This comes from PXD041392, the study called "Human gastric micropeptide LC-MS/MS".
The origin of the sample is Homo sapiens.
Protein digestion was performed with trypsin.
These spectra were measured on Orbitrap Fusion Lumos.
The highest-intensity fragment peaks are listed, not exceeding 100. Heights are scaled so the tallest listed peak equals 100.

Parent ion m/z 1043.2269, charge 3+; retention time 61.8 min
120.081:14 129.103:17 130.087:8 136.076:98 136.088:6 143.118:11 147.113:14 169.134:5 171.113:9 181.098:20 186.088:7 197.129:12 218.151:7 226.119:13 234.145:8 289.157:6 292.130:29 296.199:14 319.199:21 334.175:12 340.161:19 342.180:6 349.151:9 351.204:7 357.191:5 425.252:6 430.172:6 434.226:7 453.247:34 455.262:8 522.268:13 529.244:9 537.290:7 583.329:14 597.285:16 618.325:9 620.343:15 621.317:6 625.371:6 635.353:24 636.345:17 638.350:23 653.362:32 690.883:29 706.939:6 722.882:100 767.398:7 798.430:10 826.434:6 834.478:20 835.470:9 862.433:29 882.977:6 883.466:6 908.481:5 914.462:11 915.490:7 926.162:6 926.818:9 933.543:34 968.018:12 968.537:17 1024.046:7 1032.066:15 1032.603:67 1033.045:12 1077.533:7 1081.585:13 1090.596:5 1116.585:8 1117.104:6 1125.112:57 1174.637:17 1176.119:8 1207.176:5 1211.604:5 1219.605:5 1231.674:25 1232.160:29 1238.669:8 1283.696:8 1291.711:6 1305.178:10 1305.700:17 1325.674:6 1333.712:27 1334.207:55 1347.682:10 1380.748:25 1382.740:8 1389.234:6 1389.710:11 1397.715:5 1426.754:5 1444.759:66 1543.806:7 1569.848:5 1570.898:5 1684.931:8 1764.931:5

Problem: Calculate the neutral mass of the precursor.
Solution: The calculation (m/z − 1.00728) × 3 returns 3126.659 Da.

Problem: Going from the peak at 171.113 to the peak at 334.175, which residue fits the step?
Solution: The residue matching the gap of 163.062 is tyrosine (Y), residue mass 163.063.

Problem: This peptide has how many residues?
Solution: A total of 28 residues.

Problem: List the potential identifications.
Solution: GLYQGFNVSVQGIIIYRAAYFGIYDTAK (prob. 90%)

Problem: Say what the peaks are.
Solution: imm. F 120.081 | y1-H2O 129.103 | y1-NH3 130.087 | imm. Y 136.076 | a2 143.118 | y1 147.113 | b2 171.113 | y2 218.151 | y3 319.199 | b3 334.175 | int(YQG) 349.151 | y4 434.226 | y5 597.285 | y7 767.398 | y14(2+) 826.434 | y15(2+) 882.977 | y8 914.462 | y17(2+) 968.018 | y18(2+) 1032.066 | y9 1077.533 | y19(2+) 1081.585 | y20-NH3(2+) 1116.585 | y20(2+) 1125.112 | y21(2+) 1174.637 | y11 1219.605 | y22(2+) 1231.674 | y23(2+) 1305.178 | y24(2+) 1333.712 | y24(2+) iso1 1334.207 | b24(2+) 1347.682 | y25-NH3(2+) 1389.234 | y25(2+) 1397.715 | y15 1764.931

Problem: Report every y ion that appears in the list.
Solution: y1, y2, y3, y4, y5, y7, y8, y9, y11, y14, y15, y17, y18, y19, y20, y21, y22, y23, y24 and y25.